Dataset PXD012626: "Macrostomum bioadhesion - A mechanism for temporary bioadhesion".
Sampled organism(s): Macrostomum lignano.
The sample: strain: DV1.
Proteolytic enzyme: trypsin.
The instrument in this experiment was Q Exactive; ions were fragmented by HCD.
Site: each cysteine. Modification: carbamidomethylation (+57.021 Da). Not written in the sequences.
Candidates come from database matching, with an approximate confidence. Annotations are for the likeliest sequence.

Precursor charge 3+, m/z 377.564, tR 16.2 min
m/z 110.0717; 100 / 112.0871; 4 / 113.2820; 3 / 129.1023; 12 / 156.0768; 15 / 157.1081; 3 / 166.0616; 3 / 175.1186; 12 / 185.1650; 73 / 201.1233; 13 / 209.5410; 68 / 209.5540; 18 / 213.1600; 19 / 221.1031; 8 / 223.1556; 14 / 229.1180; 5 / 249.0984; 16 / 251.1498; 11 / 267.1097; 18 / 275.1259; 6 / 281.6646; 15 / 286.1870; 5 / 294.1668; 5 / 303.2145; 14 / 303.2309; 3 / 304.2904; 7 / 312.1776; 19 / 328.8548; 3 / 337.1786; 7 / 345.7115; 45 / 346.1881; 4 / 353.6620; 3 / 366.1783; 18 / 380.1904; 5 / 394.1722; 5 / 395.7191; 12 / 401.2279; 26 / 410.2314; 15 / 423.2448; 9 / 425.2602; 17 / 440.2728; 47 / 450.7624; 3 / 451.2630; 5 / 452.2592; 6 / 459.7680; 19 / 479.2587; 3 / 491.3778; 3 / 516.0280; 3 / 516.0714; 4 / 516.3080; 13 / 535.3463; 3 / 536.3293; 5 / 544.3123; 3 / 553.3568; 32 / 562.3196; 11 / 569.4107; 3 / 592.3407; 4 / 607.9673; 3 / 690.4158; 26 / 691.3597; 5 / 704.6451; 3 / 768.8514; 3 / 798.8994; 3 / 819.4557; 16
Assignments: 303.2145 -> y2; 440.2728 -> y3; 553.3568 -> y4; 690.4158 -> y5; 345.7115 -> y5²⁺; 819.4557 -> y6; 410.2314 -> y6²⁺; 459.7680 -> y7²⁺; 516.3080 -> y8²⁺; 213.1600 -> b2; 129.1023 -> y1-H2O; 286.1870 -> y2-NH3; 423.2448 -> y3-NH3; 535.3463 -> y4-H2O; 536.3293 -> y4-NH3; 401.2279 -> y6-H2O²⁺; 450.7624 -> y7-H2O²⁺; 185.1650 -> a2; 201.1233 -> int. VE-CO; 223.1556 -> int. HI-CO; 229.1180 -> int. VE; 249.0984 -> int. EH-H2O; 251.1498 -> int. HI; 267.1097 -> int. EH; 294.1668 -> int. HR; 366.1783 -> int. VEH; 380.1904 -> int. EHI; 479.2587 -> int. LVEH; 544.3123 -> int. HIHR; 110.0717 -> imm(H); 112.0871 -> imm(R-NH3)
Best match: VLVEHIHRK (prob. 99%)
Mods: none | Elemental formula: C51H87N17O12 | Theoretical neutral mass: 1129.6720 Da | Share of listed intensity explained: 67% | Residues whose order the peaks leave open: R8-K9